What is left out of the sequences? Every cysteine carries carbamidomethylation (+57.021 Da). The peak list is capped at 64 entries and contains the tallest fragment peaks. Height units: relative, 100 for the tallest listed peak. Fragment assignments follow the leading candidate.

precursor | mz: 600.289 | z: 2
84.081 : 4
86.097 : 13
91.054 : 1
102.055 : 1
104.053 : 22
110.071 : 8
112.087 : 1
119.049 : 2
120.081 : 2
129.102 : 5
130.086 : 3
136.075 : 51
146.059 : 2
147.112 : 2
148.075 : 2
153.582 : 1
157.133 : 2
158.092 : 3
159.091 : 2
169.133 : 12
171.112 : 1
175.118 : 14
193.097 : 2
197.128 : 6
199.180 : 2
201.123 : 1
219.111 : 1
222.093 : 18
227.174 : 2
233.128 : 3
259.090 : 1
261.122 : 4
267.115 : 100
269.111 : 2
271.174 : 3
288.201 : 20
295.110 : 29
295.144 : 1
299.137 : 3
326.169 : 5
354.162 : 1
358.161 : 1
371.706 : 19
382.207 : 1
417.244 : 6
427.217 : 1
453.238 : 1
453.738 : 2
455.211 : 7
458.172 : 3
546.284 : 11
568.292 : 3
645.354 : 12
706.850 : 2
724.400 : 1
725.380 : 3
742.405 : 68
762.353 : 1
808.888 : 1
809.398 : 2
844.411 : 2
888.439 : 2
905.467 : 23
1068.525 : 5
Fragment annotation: 175.12 -> y1 +R; 288.20 -> y2 +I; 417.24 -> y3 +E; 546.28 -> y4 +E; 645.35 -> y5 +V; 742.41 -> y6 +P; 371.71 -> y6²⁺; 905.47 -> y7 +Y; 453.24 -> y7²⁺; 1068.53 -> y8 +Y; 295.11 -> b2 +MY; 458.17 -> b3 +Y; 158.09 -> y1-NH3; 271.17 -> y2-NH3; 724.40 -> y6-H2O; 725.38 -> y6-NH3; 888.44 -> y7-NH3; 267.12 -> a2; 169.13 -> PV-CO internal; 197.13 -> PV internal; 233.13 -> YP-CO internal; 259.09 -> EE internal; 261.12 -> YP internal; 326.17 -> PVE internal; 358.16 -> VEE internal; 455.21 -> PVEE internal; 568.29 -> PVEEI internal; 86.10 -> imm(L/I); 102.06 -> imm(E); 104.05 -> imm(M); 112.09 -> imm(R-NH3); 136.08 -> imm(Y)
Putative peptide: MYYPVEEIR (near certain, 99%)
PTMs: none
Theoretical neutral mass: 1198.5692 Da
Matched intensity: 84%
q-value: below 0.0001
Measured neutral mass: 1198.563 Da
Order taken from the database: none

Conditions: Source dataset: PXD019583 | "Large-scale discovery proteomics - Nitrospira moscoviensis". Derived from Nitrospira moscoviensis. The digestion used trypsin. The experiment used Q Exactive as its mass spectrometer.